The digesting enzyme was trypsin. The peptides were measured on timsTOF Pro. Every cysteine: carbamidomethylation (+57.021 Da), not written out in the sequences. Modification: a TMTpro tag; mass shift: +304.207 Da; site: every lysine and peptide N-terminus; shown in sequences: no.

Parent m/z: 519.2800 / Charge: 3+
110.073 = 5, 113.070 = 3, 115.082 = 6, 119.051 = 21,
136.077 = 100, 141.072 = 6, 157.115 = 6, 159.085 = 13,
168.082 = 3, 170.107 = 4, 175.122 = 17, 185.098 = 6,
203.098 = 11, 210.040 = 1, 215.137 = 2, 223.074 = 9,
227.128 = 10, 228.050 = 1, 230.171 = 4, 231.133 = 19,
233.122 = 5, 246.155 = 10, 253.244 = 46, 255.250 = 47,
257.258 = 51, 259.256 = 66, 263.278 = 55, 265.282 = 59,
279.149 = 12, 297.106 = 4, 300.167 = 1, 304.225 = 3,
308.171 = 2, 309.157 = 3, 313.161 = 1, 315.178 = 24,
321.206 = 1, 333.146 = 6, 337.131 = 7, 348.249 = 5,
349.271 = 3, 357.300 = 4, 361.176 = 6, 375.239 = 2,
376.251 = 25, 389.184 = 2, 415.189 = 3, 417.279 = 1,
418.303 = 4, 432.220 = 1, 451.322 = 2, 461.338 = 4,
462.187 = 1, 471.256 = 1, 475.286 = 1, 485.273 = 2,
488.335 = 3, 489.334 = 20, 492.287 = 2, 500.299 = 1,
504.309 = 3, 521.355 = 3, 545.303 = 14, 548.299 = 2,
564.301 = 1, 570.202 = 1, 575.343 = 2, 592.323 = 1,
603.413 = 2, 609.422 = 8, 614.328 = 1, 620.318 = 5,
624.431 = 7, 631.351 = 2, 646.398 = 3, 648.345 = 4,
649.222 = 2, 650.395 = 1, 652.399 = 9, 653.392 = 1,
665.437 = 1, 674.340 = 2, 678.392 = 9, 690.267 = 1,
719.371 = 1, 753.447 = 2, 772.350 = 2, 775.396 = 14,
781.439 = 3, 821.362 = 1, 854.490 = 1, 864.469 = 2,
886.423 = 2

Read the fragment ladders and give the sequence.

The neutral mass calculated from the precursor m/z 519.2800 and charge 3+ is 1554.818 Da.

From the C-terminus, the y series, with water plus one proton (19.018) as its origin:
y1 175.122: +156.104 = R
y2 246.155: +71.033 = A
y ion 432.220: +186.065 = possibly W, or A + D, or E + G (order not shown)
y ion 545.303: +113.083 = L/I
y ion 674.340: +129.037 = E
y ion 775.396: +101.056 = T
Step from the final y ion to the whole peptide (MH+): 780.43 = residues not identified by this step

The b-ion series, read from the N-terminus, with a start of 1.007 (one proton):
b1 376.251: +375.244 = A with the terminal +304.21
b2 489.334: +113.083 = L/I
b3 652.399: +163.065 = Y
b4 781.439: +129.040 = E

Sequence with mass gaps: ALYETEL(186.065 Da)AR. L stands for leucine or isoleucine, which have the same mass.

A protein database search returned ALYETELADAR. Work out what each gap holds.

186.065: AD, 186.064 by calculation
Calculated mass 1554.821 Da; observed 1554.818 Da.

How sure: 99%
Ion assignments: Y immonium (136.077), y1 (175.122), y2 (246.155), b1 (376.251), y4-NH3 (415.189), y4 (432.220), a2 (461.338), b2 (489.334), y5 (545.303), b3 (652.399), y6 (674.340), a4 (753.447), y7 (775.396), b4 (781.439), b5-H2O (864.469), y8-H2O (886.423)